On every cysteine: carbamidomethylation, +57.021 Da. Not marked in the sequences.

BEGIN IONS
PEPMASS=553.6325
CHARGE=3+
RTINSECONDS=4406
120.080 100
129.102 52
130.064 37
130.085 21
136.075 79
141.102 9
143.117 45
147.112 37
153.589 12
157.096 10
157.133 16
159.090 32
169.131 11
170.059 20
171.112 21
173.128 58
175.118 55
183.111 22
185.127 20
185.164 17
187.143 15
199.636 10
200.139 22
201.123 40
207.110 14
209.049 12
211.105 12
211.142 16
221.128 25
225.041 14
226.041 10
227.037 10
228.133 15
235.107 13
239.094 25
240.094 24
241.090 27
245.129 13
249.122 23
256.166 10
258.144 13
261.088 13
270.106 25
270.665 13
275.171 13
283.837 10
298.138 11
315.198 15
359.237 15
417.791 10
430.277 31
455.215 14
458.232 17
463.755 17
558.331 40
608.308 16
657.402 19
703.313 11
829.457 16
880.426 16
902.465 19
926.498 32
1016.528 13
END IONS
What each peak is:
175.118	y1 +R
359.237	y3 +AL
430.277	y4 +A
558.331	y5 +Q
657.402	y6 +V
829.457	y8 +GD
926.498	y9 +P
463.755	y9++
185.127	b2 +LA
256.166	b3 +A
157.133	a2
270.106	int. PGD
136.075	immonium Y
Potential peptides: {"LAAYNLSPGDVQAALR": "almost certain, 99%"}
Mods: none | Molecular formula: C73H119N21O23 | Calculated monoisotopic mass: 1657.8788 Da | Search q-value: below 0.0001

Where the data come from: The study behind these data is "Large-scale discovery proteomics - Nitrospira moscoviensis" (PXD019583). Sample: Nitrospira moscoviensis. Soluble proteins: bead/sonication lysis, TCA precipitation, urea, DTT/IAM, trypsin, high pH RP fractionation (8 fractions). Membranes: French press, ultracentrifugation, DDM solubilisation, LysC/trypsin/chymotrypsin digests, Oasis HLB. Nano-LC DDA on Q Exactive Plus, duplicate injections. Sample details: run type: fraction series; strain: M-1; genome: NZ_CP011801.1; material: cells; medium: NOB mineral salts medium with nitrite; setting: membrane bioreactor, steady state; extract: soluble protein fraction, high pH reversed-phase fractionated; fraction: high pH fraction 6. Enzyme used for proteolysis: trypsin.